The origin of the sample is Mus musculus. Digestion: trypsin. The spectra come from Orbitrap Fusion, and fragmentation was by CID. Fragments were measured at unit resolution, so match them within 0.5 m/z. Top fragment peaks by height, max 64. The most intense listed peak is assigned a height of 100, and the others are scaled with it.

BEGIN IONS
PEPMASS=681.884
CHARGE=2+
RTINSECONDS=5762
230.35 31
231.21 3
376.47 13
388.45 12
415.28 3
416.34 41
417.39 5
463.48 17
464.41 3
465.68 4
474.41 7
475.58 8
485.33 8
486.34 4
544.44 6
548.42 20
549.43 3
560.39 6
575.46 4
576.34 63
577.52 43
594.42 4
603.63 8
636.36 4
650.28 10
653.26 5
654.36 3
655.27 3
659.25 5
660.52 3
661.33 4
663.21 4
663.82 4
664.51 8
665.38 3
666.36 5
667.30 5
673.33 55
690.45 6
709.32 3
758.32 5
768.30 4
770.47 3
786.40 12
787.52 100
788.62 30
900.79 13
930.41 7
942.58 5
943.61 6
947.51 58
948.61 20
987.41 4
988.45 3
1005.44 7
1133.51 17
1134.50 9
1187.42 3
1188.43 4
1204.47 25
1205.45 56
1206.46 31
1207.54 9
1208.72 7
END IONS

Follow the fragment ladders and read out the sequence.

Taking the precursor at m/z 681.884 with its charge of 2+, we get a neutral mass of 1361.753 Da.

In the y series, reading runs from the C-terminus and begins at water plus a proton (19.018):
y1 376.47: +357.45 = K(+229.16)
y2 463.48: +87.01 = S
y4 690.45: +226.97 = perhaps A + R, or L/I + N, or Q + V (order unknown)
y5 787.52: +97.07 = P
y6 947.51: +159.99 = C(+57.02)
Last y ion to MH+: 415.25 = W with the terminal +229.16

Start at 1.007 (a proton) and follow the b series from the N-terminus:
b1 416.34: +415.33 = W with the terminal +229.16
b2 576.34: +160.00 = C(+57.02)
b4 786.40: +210.06 = perhaps L/I + P (order unknown)
b6 987.41: +201.01 = perhaps N + S (order unknown)
The gap from the last b ion to the whole peptide (MH+, less water) is 357.34, which corresponds to K(+229.16)

The complement of y 690.45 lies 113.08 from b 786.40: L/I
The complement of y 463.48 lies 113.89 from b 786.40: N

Matched peptide: [TMT6plex]-WC[Carbamidomethyl]PINSK[TMT6plex]. Calculated mass: 1361.753 Da. The mass differences alone cannot distinguish L from I.

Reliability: near certain
Fragment ions:
y1: 376.47
y2: 463.48
y4: 690.45
y5: 787.52
y6: 947.51
y6^2: 474.41
b1: 416.34
b2: 576.34
b4: 786.40
b6: 987.41
y3-NH3: 560.39
y5-NH3: 770.47
b3-H2O: 655.27
a1: 388.45
a2: 548.42
b1 iso1: 417.39
y2 iso1: 464.41
y5 iso1: 788.62
y6 iso1: 948.61
b6 iso1: 988.45